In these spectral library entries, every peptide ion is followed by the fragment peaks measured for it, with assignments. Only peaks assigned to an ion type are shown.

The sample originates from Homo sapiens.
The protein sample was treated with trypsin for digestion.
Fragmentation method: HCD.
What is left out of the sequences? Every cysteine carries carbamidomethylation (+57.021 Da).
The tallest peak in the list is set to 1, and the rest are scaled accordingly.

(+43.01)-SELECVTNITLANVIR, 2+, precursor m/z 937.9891
```text
(197.128;0.03) (int IT-H2O)
(215.138;0.04) (int IT)
(242.077;0.29) (b2-H2O)
(243.133;0.13) (int EL)
(260.086;0.20) (b2)
(288.202;0.15) (y2)
(290.080;0.04) (int EC)
(297.155;0.05) (int VTN-H2O)
(315.166;0.03) (int VTN)
(345.176;0.15) (a3)
(361.152;0.05) (int CVT)
(372.176;0.05) (int ELE)
(373.171;0.57) (b3)
(387.268;0.10) (y3)
(403.163;0.05) (int LEC)
(484.204;0.04) (b4-H2O)
(501.314;0.32) (y4)
(502.213;0.38) (b4)
(572.350;0.40) (y5)
(662.241;0.11) (b5)
(678.870;0.03) (y12-NH3 2+)
(685.434;0.27) (y6)
(761.310;0.09) (b6)
(786.481;0.88) (y7)
(844.346;0.07) (b7-H2O)
(862.355;0.07) (b7)
(899.568;0.50) (y8)
(996.580;0.03) (y9-NH3)
(1013.608;0.37) (y9)
(1072.458;0.04) (b9-NH3)
(1089.484;0.26) (b9)
(1097.629;0.09) (y10-NH3)
(1114.655;1.00) (y10)
(1213.721;0.33) (y11)
(1356.729;0.08) (y12-NH3)
(1373.754;0.46) (y12)
(1485.771;0.06) (y13-NH3)
(1502.795;0.23) (y13)
```
Confidence: 0.90